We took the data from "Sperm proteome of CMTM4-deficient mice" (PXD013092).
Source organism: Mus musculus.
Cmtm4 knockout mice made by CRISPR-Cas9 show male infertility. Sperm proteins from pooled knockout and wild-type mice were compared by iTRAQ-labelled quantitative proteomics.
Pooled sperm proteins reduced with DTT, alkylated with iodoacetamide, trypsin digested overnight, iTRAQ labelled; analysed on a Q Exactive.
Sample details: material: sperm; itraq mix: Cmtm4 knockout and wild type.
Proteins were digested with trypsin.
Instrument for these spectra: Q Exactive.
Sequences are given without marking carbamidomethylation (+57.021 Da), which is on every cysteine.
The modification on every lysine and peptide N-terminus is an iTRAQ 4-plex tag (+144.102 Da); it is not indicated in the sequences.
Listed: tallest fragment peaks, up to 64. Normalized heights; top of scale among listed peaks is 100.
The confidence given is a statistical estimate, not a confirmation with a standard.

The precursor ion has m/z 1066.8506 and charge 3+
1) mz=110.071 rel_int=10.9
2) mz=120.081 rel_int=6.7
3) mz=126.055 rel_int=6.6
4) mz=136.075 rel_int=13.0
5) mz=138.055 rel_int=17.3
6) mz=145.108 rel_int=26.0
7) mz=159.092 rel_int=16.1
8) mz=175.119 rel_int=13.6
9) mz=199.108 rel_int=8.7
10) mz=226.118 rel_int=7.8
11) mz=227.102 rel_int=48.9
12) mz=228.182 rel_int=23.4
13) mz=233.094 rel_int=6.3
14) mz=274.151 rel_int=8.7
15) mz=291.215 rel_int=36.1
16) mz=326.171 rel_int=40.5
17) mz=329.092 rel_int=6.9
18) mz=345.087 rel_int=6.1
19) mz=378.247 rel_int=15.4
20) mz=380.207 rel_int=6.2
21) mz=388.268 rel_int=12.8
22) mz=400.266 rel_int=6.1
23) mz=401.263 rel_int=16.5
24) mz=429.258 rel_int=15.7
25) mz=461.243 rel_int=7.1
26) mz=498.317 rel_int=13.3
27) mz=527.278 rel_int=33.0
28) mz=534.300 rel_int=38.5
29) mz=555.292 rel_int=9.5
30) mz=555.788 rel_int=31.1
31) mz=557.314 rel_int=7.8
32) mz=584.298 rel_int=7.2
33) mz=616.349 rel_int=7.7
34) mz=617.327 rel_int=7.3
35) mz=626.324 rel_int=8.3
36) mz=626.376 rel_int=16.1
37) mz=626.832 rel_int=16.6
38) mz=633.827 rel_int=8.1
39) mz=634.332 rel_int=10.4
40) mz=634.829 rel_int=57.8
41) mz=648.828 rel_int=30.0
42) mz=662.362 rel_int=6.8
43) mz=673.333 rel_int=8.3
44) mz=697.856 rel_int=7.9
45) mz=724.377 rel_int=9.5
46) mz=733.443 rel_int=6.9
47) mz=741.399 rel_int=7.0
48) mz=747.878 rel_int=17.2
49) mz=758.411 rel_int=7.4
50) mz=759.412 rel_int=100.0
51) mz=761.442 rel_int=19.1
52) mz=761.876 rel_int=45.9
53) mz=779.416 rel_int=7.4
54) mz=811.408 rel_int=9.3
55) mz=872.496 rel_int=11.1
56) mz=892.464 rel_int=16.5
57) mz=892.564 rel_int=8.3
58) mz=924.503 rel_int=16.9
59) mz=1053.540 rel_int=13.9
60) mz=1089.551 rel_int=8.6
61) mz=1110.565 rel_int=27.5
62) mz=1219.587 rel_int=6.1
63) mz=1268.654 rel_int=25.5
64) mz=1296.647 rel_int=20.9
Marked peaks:
ion	m/z
immonium Y	136.08
cleaved tag	145.11
immonium W	159.09
int PE-CO	199.11
int PQ	226.12
int PE	227.10
b1	274.15
int PEV	326.17
y5^2	380.21
int QK	401.26
a3	461.24
int PQK	498.32
b6^2	527.28
y3	534.30
b7^2	555.79
int PQKQ	626.38
b8^2	648.83
y4	662.36
a4	733.44
y5-H2O	741.40
y5	759.41
b4	761.44
b10^2	761.88
b11^2	811.41
y6	872.50
b5	924.50
b6	1053.54
y8	1089.55
b7	1110.57
a8	1268.65
b8	1296.65
Peptide call: ETNKYEGWPEVVEMEGCIPQKQD
Estimated probability: 0.99
PTMs: only the fixed ones; Molecular formula: C131[13C]9H216N33[15N]3O45S2; Monoisotopic mass: 3197.5375 Da; Explained intensity: 62%; Backbone bonds with an ion: 13 of 22; Source protein: Protein FAM3C (Fam3c, Q91VU0); Protein positions: 205-227; Taxon: Mus musculus; Measured neutral mass: 3197.530 Da